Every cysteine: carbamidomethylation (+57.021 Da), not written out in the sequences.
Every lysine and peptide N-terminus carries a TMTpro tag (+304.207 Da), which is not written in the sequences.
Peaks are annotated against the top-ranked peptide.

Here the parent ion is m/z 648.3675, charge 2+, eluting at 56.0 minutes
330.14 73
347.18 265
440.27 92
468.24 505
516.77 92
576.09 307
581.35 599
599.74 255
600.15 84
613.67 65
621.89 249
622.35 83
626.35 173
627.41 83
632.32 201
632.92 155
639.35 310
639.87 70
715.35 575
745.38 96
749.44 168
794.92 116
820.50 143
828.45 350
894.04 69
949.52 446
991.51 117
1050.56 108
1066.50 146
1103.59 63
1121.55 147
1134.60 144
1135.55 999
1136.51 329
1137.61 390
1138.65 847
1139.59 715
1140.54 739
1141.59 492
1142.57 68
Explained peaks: y3-NH3 (330.14), y3 (347.18), a1 (440.27), b1 (468.24), b2 (581.35), precursor-H2O++ (639.35), y7 (715.35), b4 (749.44), b5 (820.50), y8 (828.45), b6 (949.52), b7 (1050.56), b8-H2O (1103.59), b8 (1121.55)
Rank 1: YLPAAETAR (0.99)
Modifications: only the fixed ones
Molecular formula: C52[13C]7H95N13[15N]2O17
Explained intensity: 35%
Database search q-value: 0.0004
Neutral mass: 1294.720 Da
Residues the ladder does not order: P3-A4

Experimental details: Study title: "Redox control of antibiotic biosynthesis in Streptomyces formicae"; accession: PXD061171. The sample comes from Streptomyces formicae. Sample conditions: material: whole-cell biomass; medium: SFM agar; time: 5 days growth. Proteolytic enzyme: trypsin. Spectra from Orbitrap Eclipse, fragmentation method CID. Fragment tolerance: 0.5 m/z.